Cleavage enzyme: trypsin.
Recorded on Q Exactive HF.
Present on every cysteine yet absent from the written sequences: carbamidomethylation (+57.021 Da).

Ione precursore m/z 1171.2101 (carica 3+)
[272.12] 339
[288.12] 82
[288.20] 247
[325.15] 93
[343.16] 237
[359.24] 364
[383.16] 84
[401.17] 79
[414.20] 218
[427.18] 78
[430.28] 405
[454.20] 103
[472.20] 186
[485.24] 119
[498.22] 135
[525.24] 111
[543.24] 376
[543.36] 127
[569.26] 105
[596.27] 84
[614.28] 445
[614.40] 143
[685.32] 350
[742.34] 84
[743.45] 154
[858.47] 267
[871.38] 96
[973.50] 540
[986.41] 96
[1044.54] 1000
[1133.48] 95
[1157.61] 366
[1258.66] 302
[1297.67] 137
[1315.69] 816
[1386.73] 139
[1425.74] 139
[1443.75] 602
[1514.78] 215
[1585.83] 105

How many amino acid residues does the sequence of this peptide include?
Number of residues: 37.

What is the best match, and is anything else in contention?
AAEAEAAAGEDFGGQSFTSEAAGAGTLADDEALAALR - near certain

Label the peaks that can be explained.
272.12 [b3], 288.12 [internal-SEA], 288.20 [y2], 325.15 [b4-H2O], 343.16 [b4], 359.24 [y3], 401.17 [internal-AEAE], 430.28 [y4], 454.20 [b5-H2O], 472.20 [b5], 525.24 [b6-H2O], 543.24 [b6], 543.36 [y5], 596.27 [b7-H2O], 614.28 [b7], 614.40 [y6], 685.32 [b8], 742.34 [b9], 743.45 [y7], 858.47 [y8], 871.38 [b10], 973.50 [y9], 986.41 [b11], 1044.54 [y10], 1133.48 [b12], 1157.61 [y11], 1258.66 [y12], 1297.67 [y13-H2O], 1315.69 [y13], 1386.73 [y14], 1425.74 [y15-H2O], 1443.75 [y15], 1514.78 [y16], 1585.83 [y17]

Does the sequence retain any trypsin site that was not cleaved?
No missed cleavages.

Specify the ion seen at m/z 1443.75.
m/z 1443.75, ion y15, the last 15 residues (GAGTLADDEALAALR), charge 1+.